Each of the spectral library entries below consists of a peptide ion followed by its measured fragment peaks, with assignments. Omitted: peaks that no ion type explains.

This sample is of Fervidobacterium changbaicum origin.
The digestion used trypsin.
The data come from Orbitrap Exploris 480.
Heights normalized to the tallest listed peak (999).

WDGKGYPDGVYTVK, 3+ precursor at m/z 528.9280
[129.1018, 838] [y1-H2O];[130.0862, 213] [y1-NH3];
[136.0754, 999] [imm. Y];[147.1128, 462] [y1];
[159.0916, 956] [imm. W];[185.0921, 125] [PD-CO internal];
[186.1243, 159] [GK internal];[201.1232, 154] [TV internal];
[213.0864, 134] [PD internal];[229.1543, 512] [y2-NH3];
[246.1822, 160] [y2];[347.2286, 205] [y3];
[439.7344, 133] [y8 2+];[479.7000, 180] [b9-H2O 2+];
[510.2948, 280] [y4];[527.2258, 324] [b5-NH3];
[666.3782, 294] [y6];[690.2884, 161] [b6-NH3];
[699.8497, 110] [y13 2+];[781.4041, 319] [y7];
[878.4589, 479] [y8];[1098.5504, 116] [y10]
Est. probability: 0.99

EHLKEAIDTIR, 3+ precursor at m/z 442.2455
[158.0918, 91] [y1-NH3];[175.1188, 624] [y1];
[249.0979, 483] [b2-H2O];[267.1087, 245] [b2];
[288.2016, 141] [y2];[362.1813, 112] [b3-H2O];
[389.2496, 449] [y3];[504.2770, 999] [y4];
[617.3603, 224] [y5];[619.3224, 97] [b5-H2O];
[688.3912, 163] [y6];[690.3558, 149] [b6-H2O];
[817.4404, 154] [y7]
Est. probability: 0.99

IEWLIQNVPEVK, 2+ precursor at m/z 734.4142
[129.1019, 190] [y1-H2O];[130.0862, 96] [y1-NH3];
[147.1124, 168] [y1];[159.0910, 858] [imm. W];
[169.1336, 99] [VP-CO internal];[197.1281, 109] [VP internal];
[199.1804, 165] [LI-CO internal];[215.1383, 288] [a2];
[227.1028, 121] [PE internal];[227.1751, 158] [LI internal];
[243.1340, 321] [b2];[246.1801, 206] [y2];
[272.1758, 266] [WL-CO internal];[300.1709, 177] [WL internal];
[326.1684, 108] [VPE internal];[342.1746, 74] [QNV internal];
[429.2132, 411] [b3];[455.2615, 76] [y8-NH3 2+];
[472.2760, 999] [y4];[542.2984, 157] [b4];
[685.3862, 144] [y6];[796.4198, 176] [y7-NH3];
[813.4462, 337] [y7];[926.5285, 401] [y8];
[1039.6080, 206] [y9];[1225.6876, 160] [y10]
Est. probability: 0.99

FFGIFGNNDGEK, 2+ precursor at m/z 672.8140
[120.0807, 999] [imm. F];[129.1023, 150] [y1-H2O];
[147.1127, 45] [y1];[205.0973, 39] [FG internal];
[267.1489, 494] [a2];[295.1440, 255] [b2];
[318.1819, 43] [FGI internal];[333.1782, 91] [y3];
[352.1656, 385] [b3];[448.2013, 64] [y4];
[562.2498, 43] [y5];[676.2886, 41] [y6];
[733.3088, 231] [y7];[863.3549, 61] [y8-NH3];
[880.3761, 484] [y8];[993.4683, 40] [y9];
[1050.4849, 269] [y10]
Est. probability: 0.99

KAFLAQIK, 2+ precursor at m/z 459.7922
[120.0809, 99] [imm. F];[129.1020, 999] [y1-H2O];
[130.0862, 146] [y1-NH3];[147.1125, 285] [y1];
[183.1124, 87] [b2-NH3];[200.1025, 90] [AQ internal];
[200.1381, 73] [b2];[219.1120, 50] [AF internal];
[233.1651, 36] [FL-CO internal];[260.1967, 158] [y2];
[261.1604, 77] [FL internal];[313.1871, 129] [LAQ internal];
[330.1825, 38] [b3-NH3];[332.1970, 118] [AFL internal];
[370.2461, 57] [y3-H2O];[371.2308, 54] [y3-NH3];
[388.2549, 53] [y3];[403.2336, 60] [AFLA internal];
[442.2837, 137] [b4-H2O];[451.2794, 84] [prec-NH3 2+];
[572.3737, 123] [y5];[642.3647, 49] [b6-NH3];
[659.3856, 77] [b6];[719.4445, 348] [y6];
[790.4811, 402] [y7]
Est. probability: 0.99

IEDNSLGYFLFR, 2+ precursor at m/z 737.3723
[120.0806, 190] [imm. F];[136.0755, 77] [imm. Y];
[175.1187, 202] [y1];[202.0818, 54] [NS internal];
[215.1389, 619] [a2];[230.0777, 67] [DN internal];
[243.1339, 394] [b2];[245.0765, 45] [ED internal];
[258.1457, 71] [SLG internal];[299.0988, 91] [DNS-H2O internal];
[317.1095, 46] [DNS internal];[322.1880, 143] [y2];
[358.1605, 72] [b3];[435.2699, 107] [y3];
[541.2268, 48] [b5-H2O];[559.2357, 49] [b5];
[582.3398, 197] [y4];[745.4025, 168] [y5];
[802.4238, 999] [y6];[915.5072, 399] [y7];
[1002.5396, 306] [y8];[1099.5627, 55] [y9-NH3];
[1116.5833, 287] [y9];[1214.5812, 118] [y10-NH3];
[1231.6104, 671] [y10];[1342.6429, 44] [y11-H2O];
[1343.6365, 109] [y11-NH3];[1360.6494, 221] [y11]
Est. probability: 0.99